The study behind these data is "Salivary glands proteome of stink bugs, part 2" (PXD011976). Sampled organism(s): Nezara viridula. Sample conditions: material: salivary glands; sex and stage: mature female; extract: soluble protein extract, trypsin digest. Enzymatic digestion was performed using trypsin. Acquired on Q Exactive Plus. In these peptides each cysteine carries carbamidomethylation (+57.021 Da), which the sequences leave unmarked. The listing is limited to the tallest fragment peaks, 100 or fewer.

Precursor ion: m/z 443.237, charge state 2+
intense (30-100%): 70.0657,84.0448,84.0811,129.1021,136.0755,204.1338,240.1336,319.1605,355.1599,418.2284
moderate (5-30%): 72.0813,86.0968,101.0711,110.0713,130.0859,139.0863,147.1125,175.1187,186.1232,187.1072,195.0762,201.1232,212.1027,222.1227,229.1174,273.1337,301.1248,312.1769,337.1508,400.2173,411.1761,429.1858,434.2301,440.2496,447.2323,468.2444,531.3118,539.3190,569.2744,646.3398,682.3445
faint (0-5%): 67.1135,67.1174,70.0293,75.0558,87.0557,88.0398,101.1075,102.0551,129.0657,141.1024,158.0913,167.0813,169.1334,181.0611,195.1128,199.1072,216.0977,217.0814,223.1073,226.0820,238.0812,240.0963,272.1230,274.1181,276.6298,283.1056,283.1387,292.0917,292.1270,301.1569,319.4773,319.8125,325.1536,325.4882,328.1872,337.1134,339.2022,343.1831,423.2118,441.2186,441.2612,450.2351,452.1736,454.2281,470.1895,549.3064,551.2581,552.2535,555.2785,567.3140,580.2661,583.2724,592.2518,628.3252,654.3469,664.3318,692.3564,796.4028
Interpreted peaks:
  147.1125 y1 +K
  204.1338 y2 +G
  319.1605 y3 +D
  418.2284 y4 +V
  531.3118 y5 +I
  646.3398 y6 +D
  240.1336 b2 +[Gln->pyro-Glu]-QK
  355.1599 b3 +D
  468.2444 b4 +I
  567.3140 b5 +V
  682.3445 b6 +D
  129.1021 y1-H2O
  130.0859 y1-NH3
  186.1232 y2-H2O
  187.1072 y2-NH3
  400.2173 y4-H2O
  628.3252 y6-H2O
  222.1227 b2-H2O
  223.1073 b2-NH3
  337.1508 b3-H2O
  450.2351 b4-H2O
  549.3064 b5-H2O
  664.3318 b6-H2O
  84.0448 a1
  440.2496 a4
  539.3190 a5
  654.3469 a6
  434.2301 precursor-H2O²⁺
  201.1232 int DI-CO
  229.1174 int DI
  272.1230 int VDG
  328.1872 int DIV
  72.0813 Imm-V
  84.0811 Imm-K-NH3
  86.0968 Imm-L/I
  88.0398 Imm-D
  101.0711 Imm-Q
  101.1075 Imm-K
Matches:
1. [Gln->pyro-Glu]-QKDIVDGK: 99%
Modifications: cyclisation to pyroglutamate on the N-terminus
Formula: C38H64N10O14
Monoisotopic mass: 884.4603 Da
Source protein: Small ribosomal subunit protein uS13 (NEZAVI_LOCUS52, A0A9P0E1R1)
Neutral mass: 884.459 Da
Residues the ladder does not order: Q1-K2